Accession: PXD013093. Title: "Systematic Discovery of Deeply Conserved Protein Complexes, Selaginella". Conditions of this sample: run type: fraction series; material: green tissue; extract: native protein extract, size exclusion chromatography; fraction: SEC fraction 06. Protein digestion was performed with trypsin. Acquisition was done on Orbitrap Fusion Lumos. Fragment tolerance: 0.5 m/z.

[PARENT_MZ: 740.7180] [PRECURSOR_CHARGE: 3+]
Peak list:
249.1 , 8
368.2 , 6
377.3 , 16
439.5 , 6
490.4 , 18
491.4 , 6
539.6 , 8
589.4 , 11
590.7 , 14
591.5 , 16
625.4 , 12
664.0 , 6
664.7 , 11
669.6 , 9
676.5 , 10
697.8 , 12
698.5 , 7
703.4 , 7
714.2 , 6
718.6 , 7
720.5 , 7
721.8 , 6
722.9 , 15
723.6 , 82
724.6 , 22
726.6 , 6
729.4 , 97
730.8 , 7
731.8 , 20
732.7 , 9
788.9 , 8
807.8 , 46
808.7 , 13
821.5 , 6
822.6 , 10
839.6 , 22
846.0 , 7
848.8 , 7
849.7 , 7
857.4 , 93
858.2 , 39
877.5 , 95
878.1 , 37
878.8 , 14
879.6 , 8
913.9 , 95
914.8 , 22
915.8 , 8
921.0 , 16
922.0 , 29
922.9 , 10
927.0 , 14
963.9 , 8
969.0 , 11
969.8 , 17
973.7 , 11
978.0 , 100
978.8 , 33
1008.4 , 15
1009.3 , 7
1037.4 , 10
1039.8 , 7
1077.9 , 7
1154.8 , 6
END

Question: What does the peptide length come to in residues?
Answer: Residues: 19.

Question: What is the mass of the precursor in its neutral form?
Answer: The expression (m/z − 1.00728) × 3 evaluates to 2219.132 Da.

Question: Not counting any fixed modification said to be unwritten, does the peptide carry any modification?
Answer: No, there is none to report.

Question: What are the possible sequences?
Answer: EHQIVEFFLGSALKDEVMK
How sure: very strong, 99%

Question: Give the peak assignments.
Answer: b2-H2O at 249.1 | y3 at 377.3 | y10(2+) at 539.6 | b5-H2O at 589.4 | y12(2+) at 669.6 | y18(3+) at 697.8 | y14(2+) at 807.8 | y15(2+) at 857.4 | y16(2+) at 913.9 | y17(2+) at 978.0

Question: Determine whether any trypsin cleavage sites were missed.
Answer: Missed cleavage count: 1; located after K14.

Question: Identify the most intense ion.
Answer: m/z 978.0 is due to y17(2+), that is, the last 17 residues (QIVEFFLGSALKDEVMK), charge 2+.